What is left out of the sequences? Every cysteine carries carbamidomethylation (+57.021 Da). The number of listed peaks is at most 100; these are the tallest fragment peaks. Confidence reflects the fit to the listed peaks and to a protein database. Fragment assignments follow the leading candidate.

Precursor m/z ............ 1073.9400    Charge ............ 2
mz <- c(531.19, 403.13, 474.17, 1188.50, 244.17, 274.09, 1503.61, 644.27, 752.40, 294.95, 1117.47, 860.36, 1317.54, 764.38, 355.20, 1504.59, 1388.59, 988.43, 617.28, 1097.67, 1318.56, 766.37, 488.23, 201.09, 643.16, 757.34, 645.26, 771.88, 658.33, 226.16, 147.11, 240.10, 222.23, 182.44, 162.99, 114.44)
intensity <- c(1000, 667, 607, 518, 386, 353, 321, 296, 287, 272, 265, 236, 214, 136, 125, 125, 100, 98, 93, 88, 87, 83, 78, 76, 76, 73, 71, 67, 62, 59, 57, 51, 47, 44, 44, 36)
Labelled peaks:
ion	m/z
y1	147.11
internal-AE	201.09
y2	244.17
b2	274.09
y3-18	355.20
b3	403.13
b4	474.17
y4	488.23
b5	531.19
y5	617.28
b6	644.27
y7	860.36
y8	988.43
y9	1117.47
y10	1188.50
y11	1317.54
y12	1388.59
y13	1503.61
Possible sequences:
- [Acetyl]-CAEAGLDAEAEQNEEDEPK - high, 99%
PTMs: acetylation on the N-terminus
Calculated mass: 2145.8644 Da
Mass error: +0.5 ppm
Explained intensity: 76%
Backbone bonds with an ion: 15 of 18
Taxon: Homo sapiens
Precursor neutral mass: 2145.865 Da
Order not fixed by the main ion series: C1-A2, N13-E14, D16-E17

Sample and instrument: Species of origin: Homo sapiens. Precursors were fragmented using HCD.